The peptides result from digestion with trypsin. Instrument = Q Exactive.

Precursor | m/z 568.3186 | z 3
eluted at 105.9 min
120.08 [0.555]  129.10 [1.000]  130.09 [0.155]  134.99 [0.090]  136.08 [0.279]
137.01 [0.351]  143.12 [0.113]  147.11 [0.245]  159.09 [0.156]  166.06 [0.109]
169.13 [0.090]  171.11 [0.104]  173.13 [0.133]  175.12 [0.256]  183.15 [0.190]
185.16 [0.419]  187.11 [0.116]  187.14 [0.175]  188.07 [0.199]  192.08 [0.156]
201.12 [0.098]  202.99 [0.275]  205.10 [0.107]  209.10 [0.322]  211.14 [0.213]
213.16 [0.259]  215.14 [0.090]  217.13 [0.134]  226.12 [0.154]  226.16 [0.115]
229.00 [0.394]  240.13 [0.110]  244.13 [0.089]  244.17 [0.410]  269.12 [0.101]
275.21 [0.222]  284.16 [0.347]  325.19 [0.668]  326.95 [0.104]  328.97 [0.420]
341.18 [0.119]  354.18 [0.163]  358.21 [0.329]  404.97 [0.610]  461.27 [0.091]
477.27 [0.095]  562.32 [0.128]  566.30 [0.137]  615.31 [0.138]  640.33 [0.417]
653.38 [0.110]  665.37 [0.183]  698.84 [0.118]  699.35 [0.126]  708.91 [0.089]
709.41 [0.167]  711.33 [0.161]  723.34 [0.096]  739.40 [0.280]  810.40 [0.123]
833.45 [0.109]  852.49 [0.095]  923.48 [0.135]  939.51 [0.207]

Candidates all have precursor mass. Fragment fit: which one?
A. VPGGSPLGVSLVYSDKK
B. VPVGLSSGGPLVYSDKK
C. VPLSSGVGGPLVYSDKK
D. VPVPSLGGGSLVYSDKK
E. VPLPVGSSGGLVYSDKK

Result: A, VPGGSPLGVSLVYSDKK.

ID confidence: almost certain, 99%
Peak identities:
- y1-H2O, 129.10
- y1-NH3, 130.09
- Y immonium, 136.08
- y1, 147.11
- a2, 169.13
- y3-NH3²⁺, 187.11
- internal GVS-H2O, 226.12
- a3, 226.16
- internal GVS, 244.13
- y2, 275.21
- y4, 477.27
- precursor-H2O³⁺, 562.32
- y5, 640.33
- y12²⁺, 653.38
- b8, 665.37
- y6, 739.40
- b10-H2O, 833.45
- y7, 852.49
- y8, 939.51